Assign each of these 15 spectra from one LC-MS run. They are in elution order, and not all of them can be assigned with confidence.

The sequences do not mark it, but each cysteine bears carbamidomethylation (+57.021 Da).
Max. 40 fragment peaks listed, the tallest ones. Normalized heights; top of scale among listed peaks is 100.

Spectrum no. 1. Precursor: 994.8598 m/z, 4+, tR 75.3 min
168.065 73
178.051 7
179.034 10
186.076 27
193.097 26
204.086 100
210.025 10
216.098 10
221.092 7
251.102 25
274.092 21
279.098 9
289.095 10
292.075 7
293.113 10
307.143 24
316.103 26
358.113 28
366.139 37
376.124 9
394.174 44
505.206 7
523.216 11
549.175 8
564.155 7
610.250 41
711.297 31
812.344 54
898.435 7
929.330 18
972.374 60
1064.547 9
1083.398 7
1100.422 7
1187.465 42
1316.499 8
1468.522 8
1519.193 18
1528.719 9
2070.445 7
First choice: GYMCQCDYDCLTHNECCIDYESQCTTSESCK isolated at M+2 [favoured]; else GYMCQCDYDCLTHN[+0.9840]ECCIDYESQCTTSESCK isolated at M+1 [outside chance]
The 1 Da shift has two readings: isotope or deamidation.
Species: Salmo salar
Annotated peaks, taking the likeliest candidate: a2 193.097 | internal SQ 216.098 | b2 221.092 | internal DY-CO 251.102 | internal DY 279.098 | internal CQ 289.095 | internal YE 293.113 | y2 307.143 | y3 394.174 | y4-H2O 505.206 | y4 523.216 | internal CCID 549.175 | internal CQCD 564.155 | y5 610.250 | y6 711.297 | y7 812.344 | y8 972.374 | y9-NH3 1083.398 | y10 1187.465 | y11 1316.499

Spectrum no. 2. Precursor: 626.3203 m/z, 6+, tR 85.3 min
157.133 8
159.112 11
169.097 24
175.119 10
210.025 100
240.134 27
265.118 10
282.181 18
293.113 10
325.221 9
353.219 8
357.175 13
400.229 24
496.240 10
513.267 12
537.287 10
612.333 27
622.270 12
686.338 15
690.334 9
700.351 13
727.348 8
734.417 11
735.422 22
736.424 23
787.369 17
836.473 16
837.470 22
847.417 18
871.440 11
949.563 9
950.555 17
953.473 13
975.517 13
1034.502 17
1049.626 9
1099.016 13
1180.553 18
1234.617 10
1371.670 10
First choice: VQEVGVLQPAAISVYEYYNQKHCVKFYHPQR isolated at M+2 [probable]
Matched intensity: 45%
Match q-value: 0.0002
Annotated peaks: y1 175.119 | internal PAA 240.134 | internal PAAI 353.219 | b3 357.175 | y3 400.229 | b5-NH3 496.240 | b5 513.267 | y4 537.287 | b6 612.333 | y10^2 686.338 | y5 700.351 | y17^3 787.369 | y6 847.417 | y13^2 871.440 | y7 975.517 | y15^2 1034.502 | y16^2 1099.016 | y17^2 1180.553 | y9 1234.617 | y10 1371.670

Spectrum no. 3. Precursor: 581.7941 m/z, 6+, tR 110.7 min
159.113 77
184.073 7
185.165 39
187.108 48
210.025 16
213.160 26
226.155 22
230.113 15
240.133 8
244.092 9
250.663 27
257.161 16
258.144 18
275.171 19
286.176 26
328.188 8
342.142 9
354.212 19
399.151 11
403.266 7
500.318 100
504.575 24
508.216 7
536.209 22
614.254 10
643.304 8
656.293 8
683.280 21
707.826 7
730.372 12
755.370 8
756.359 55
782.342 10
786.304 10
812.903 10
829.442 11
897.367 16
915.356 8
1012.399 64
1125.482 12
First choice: SVVLDQANNFQAMTQLVIPEGDHFVDDPKQK isolated at M+2 [favoured]
Annotated peaks: a2 159.113 | internal VL-CO 185.165 | b2 187.108 | internal VL 213.160 | internal PK 226.155 | internal TQ 230.113 | internal DQ 244.092 | y4^2 250.663 | y2-H2O 257.161 | y2-NH3 258.144 | y2 275.171 | b3 286.176 | internal VLD 328.188 | internal PKQ 354.212 | internal PEGD 399.151 | y3 403.266 | y4 500.318 | y13^3 504.575 | internal PEGDH 536.209 | internal PEGDHF 683.280 | y12^2 707.826 | y6 730.372 | y13^2 756.359 | y14^2 812.903 | y7 829.442

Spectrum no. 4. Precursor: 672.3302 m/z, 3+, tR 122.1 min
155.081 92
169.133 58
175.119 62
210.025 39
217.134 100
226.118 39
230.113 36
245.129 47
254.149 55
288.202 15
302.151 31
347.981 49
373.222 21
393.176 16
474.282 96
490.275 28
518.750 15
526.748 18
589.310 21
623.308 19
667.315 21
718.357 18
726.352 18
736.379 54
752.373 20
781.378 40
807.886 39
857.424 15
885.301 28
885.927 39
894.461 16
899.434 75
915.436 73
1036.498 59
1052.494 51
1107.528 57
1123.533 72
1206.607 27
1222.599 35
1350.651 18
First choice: FPGVYTQVAH[+15.9949]YFDWIR [favoured]
Annotated peaks: internal PG 155.081 | y1 175.119 | a2 217.134 | internal TQ 230.113 | b2 245.129 | internal PGV 254.149 | y2 288.202 | b3 302.151 | internal YTQ 393.176 | y3 474.282 | y7^2 526.748 | y4 589.310 | y15^3 623.308 | y10-NH3^2 667.315 | y5-H2O 718.357 | y11^2 726.352 | y5 736.379 | y12^2 807.886 | y13^2 857.424 | y14^2 885.927 | y6 899.434 | y7 1052.494 | y8 1123.533 | y9 1222.599 | y10 1350.651

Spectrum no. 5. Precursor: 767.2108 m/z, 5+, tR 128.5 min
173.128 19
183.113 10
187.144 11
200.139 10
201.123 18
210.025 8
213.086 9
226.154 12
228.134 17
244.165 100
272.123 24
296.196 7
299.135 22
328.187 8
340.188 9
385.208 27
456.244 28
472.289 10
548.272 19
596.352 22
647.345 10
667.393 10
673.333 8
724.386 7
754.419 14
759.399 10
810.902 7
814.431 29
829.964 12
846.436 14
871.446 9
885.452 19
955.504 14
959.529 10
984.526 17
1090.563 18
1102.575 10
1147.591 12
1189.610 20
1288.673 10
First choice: VTLNLQSQYHGKELTTNMIIVDLKMLSGFVPDPK isolated at M+2 [favoured]; else VTLN[+0.9840]LQSQYHGKELTTNMIIVDLKMLSGFVPDPK isolated at M+1 [outside chance]; else VTLNLQSQYHGKELTTN[+0.9840]MIIVDLKMLSGFVPDPK isolated at M+1 [outside chance]
The 1 Da shift has two readings: isotope or deamidation.
Species: Salmo salar
Annotated peaks, taking the likeliest candidate: a2 173.128 | b2-H2O 183.113 | internal LN-CO 200.139 | b2 201.123 | internal PD 213.086 | y2-H2O 226.154 | internal LN 228.134 | y2 244.165 | b3-H2O 296.196 | internal IVD 328.187 | y4 456.244 | y7 759.399 | y15^2 829.964 | y8 846.436 | b17-H2O^2 955.504 | y9 959.529 | y10 1090.563

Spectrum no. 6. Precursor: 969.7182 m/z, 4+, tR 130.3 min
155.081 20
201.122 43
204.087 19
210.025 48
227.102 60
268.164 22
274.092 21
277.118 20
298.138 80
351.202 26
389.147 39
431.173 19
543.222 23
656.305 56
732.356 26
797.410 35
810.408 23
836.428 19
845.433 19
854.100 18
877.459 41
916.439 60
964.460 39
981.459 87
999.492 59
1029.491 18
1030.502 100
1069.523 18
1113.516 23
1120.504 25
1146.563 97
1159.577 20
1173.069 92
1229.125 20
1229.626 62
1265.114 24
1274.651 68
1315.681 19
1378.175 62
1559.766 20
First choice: ICDPGLTSFEPEALGN[+0.9840]LVEGTDFHKFYFENALSR isolated at M+1 [probable]
Matched intensity: 66%
Annotated peaks: internal PG 155.081 | internal LS 201.122 | internal EP 227.102 | internal PGL 268.164 | internal FE 277.118 | internal PEA 298.138 | b3 389.147 | b5 543.222 | b6 656.305 | y7 836.428 | y15^2 916.439 | y8 999.492 | y17^2 1030.502 | b10 1120.504 | y9 1146.563 | y20^2 1173.069 | y21^2 1229.626 | y22^2 1265.114 | y10 1274.651 | y24^2 1378.175 | y27^2 1559.766

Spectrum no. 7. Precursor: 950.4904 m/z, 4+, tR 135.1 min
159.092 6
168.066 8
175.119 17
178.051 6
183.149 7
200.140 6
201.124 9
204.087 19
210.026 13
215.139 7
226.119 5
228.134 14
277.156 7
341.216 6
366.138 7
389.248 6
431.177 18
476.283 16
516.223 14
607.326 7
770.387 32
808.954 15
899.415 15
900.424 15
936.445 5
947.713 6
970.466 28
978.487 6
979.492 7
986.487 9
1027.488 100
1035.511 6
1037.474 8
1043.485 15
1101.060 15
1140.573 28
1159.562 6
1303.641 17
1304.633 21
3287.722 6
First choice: NLM[+15.9949]FKDSAQKLVQLPTTTDSFLYLGAEYMSTIR isolated at M+1 [uncertain]; else NLMFKDSAQKLVQLP[+15.9949]TTTDSFLYLGAEYMSTIR isolated at M+1 [outside chance]
Too few site-determining ions to place the modification firmly.
Annotated peaks, taking the likeliest candidate: y1 175.119 | a2 200.140 | internal TI 215.139 | b2 228.134 | internal LY 277.156 | internal LVQ 341.216 | y3 389.248 | y4 476.283 | y5 607.326 | y6 770.387 | y8 970.466 | y9 1027.488 | y10 1140.573 | y11 1303.641 | y11 M+1 1304.633

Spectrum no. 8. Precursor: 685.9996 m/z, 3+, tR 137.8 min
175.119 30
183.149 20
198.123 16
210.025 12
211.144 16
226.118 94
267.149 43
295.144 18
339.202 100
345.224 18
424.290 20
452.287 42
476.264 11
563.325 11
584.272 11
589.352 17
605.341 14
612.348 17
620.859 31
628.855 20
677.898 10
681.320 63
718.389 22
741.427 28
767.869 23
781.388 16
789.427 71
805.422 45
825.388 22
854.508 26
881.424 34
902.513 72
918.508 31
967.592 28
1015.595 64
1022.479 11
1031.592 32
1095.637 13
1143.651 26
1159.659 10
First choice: FFIDNYNIVQVPMMFR, carrying a sodium ion in place of a proton (+21.982 Da) at an undetermined site [uncertain]
Annotated peaks: y1 175.119 | a2 267.149 | b2 295.144 | y4 584.272 | y5 681.320 | y14^2 881.424

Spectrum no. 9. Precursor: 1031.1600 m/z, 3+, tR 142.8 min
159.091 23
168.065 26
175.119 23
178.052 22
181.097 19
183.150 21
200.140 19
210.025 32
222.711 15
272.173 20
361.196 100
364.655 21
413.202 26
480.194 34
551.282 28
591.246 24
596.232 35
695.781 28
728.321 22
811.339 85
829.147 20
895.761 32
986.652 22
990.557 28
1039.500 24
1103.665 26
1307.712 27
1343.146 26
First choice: [+43.0058]-DRFEHACYSPTVDYGFIVQVISMSVK [outside chance]
Annotated peaks: b5^2 364.655 | internal PTVD 413.202 | b7^2 480.194 | y5 551.282 | b4 591.246 | b9-H2O^2 596.232 | b11-NH3^2 695.781 | b5 728.321 | b13^2 811.339 | y9 990.557 | y10 1103.665

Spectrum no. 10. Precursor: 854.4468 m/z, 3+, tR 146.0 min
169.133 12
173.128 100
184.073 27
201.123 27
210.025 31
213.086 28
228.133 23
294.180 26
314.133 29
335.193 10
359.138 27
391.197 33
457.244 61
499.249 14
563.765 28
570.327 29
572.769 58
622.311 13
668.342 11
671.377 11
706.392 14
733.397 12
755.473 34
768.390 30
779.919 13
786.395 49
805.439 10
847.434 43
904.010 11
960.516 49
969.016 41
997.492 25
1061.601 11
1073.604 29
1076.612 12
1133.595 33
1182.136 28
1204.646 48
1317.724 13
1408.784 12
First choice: ESLKNVDPNM[+15.9949]VLMLLNYLYFK isolated at M+1 [secure]
Matched intensity: 70%
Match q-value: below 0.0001
Species: Salmo salar
Annotated peaks: internal SL-CO 173.128 | internal SL 201.123 | internal DP 213.086 | internal LN 228.133 | y2 294.180 | internal PNM[+15.9949] 359.138 | internal LNY 391.197 | y3 457.244 | b9^2 499.249 | b10-H2O^2 563.765 | y4 570.327 | b10^2 572.769 | b11^2 622.311 | b6 671.377 | y5 733.397 | b7-H2O 768.390 | b7 786.395 | y6 847.434 | y7 960.516 | b9 997.492 | y8 1073.604 | y9 1204.646 | y10 1317.724

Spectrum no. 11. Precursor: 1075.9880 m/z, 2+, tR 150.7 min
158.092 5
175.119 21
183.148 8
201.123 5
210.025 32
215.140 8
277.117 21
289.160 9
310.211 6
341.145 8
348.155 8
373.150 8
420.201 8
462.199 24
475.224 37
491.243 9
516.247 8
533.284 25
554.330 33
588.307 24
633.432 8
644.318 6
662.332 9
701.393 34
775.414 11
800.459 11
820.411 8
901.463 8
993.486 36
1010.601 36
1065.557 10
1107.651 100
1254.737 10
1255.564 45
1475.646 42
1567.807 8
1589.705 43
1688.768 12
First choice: GGFEAVNGYFDSMLELMGGR isolated at M+1 [secure]
Matched intensity: 45%
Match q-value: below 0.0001
Annotated peaks: y1-NH3 158.092 | y1 175.119 | internal FE 277.117 | y3 289.160 | internal FEA 348.155 | b4-H2O 373.150 | y4 420.201 | b5 462.199 | y5 533.284 | y6-H2O 644.318 | y6 662.332 | y7 775.414 | y9 993.486 | y11 1255.564 | y13 1475.646 | y14 1589.705 | y15 1688.768

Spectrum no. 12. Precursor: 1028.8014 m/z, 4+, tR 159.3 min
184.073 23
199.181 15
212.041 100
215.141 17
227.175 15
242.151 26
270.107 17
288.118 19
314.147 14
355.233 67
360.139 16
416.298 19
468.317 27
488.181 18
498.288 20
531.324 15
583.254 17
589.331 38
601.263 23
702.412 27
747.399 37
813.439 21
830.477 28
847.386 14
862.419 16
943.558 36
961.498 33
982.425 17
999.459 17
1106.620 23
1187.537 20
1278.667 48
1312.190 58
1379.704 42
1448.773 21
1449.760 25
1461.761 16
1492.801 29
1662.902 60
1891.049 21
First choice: ILQLPDNNTNTELTEEILALQNAIN[+0.9840]NLYIQISNLQK isolated at M+2 [outside chance]; else ILQLPDNNTNTELTEEILALQNAINN[+0.9840]LYIQISNLQK isolated at M+2 [outside chance]; else ILQLPDNNTNTELTEEILALQNAINNLYIQISNLQK isolated at M+3 [outside chance]
The 1 Da shift has two readings: isotope or deamidation.
Species: Salmo salar
Annotated peaks, taking the likeliest candidate: a2 199.181 | b2 227.175 | internal QNA 314.147 | b3 355.233 | internal TEE 360.139 | b4 468.317 | y5 589.331 | y6 702.412 | y7-NH3 813.439 | y7 830.477 | y8 943.558 | y9 1106.620 | y12 1448.773

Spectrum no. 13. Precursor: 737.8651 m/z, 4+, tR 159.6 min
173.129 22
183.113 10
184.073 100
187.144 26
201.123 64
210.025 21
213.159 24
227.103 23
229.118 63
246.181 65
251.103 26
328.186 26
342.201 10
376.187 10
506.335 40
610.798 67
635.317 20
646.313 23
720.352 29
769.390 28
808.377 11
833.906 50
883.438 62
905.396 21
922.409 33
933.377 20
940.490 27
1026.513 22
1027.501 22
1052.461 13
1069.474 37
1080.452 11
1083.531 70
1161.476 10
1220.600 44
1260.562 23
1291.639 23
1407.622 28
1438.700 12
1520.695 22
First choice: LTDYSLDNFLVEVFAHGFEEDFIVK isolated at M+1 [secure]
Matched intensity: 72%
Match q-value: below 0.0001
Species: Salmo salar
Annotated peaks: internal SL-CO 173.129 | internal SL-H2O 183.113 | a2 187.144 | internal SL 201.123 | internal LV 213.159 | internal LD 229.118 | y2 246.181 | internal YS 251.103 | internal VEV 328.186 | internal LVE 342.201 | internal EVF 376.187 | y4 506.335 | y10^2 610.798 | y11^2 646.313 | y13^2 769.390 | b7 808.377 | y14^2 833.906 | y15^2 883.438 | b8-NH3 905.396 | b8 922.409 | y8 1026.513 | b9-NH3 1052.461 | b9 1069.474 | y9 1083.531 | y10 1220.600 | y11 1291.639 | y12 1438.700

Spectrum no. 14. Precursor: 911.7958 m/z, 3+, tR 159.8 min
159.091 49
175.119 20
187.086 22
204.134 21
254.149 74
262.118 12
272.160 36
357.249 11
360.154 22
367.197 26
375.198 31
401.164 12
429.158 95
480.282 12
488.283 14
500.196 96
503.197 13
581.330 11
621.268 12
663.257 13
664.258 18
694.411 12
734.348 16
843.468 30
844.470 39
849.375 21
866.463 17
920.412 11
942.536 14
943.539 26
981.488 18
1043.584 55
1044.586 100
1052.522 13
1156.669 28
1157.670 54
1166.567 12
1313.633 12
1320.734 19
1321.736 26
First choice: ASIIPFDFNLDAIFNADGDLTLYGK isolated at M+3 [probable]
Matched intensity: 28%
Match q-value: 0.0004
Annotated peaks: y2 204.134 | b3-H2O 254.149 | b3 272.160 | internal PFD 360.154 | y3 367.197 | internal DGDL 401.164 | y4 480.282 | y5 581.330 | internal PFDFN 621.268 | y6 694.411 | internal PFDFNL 734.348 | y8 866.463 | y9 981.488 | y10 1052.522 | y11 1166.567 | y12 1313.633

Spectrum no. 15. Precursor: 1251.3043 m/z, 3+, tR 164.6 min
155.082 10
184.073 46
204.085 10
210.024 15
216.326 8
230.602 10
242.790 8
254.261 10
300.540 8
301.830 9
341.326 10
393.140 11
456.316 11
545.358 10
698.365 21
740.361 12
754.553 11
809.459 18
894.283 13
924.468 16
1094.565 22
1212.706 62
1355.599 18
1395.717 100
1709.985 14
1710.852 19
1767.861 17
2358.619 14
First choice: TDSLEVEM[+15.9949]TSYVLLALLSGPSMPGFGLDYSTAIVR isolated at M+3 [uncertain]; else TDSLEVEMTSYVLLALLSGPSM[+15.9949]PGFGLDYSTAIVR isolated at M+3 [outside chance]
Too few site-determining ions to place the modification firmly.
Annotated peaks, taking the likeliest candidate: internal GP 155.082 | y13^2 698.365 | y7 809.459 | y8 924.468 | y10 1094.565 | y13 1395.717 | y16 1710.852 | y17 1767.861

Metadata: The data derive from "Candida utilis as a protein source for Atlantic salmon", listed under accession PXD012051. Source species: Salmo salar. Recorded for this sample: material: blood plasma. The proteins were cleaved with trypsin. The measurements were made on Q Exactive.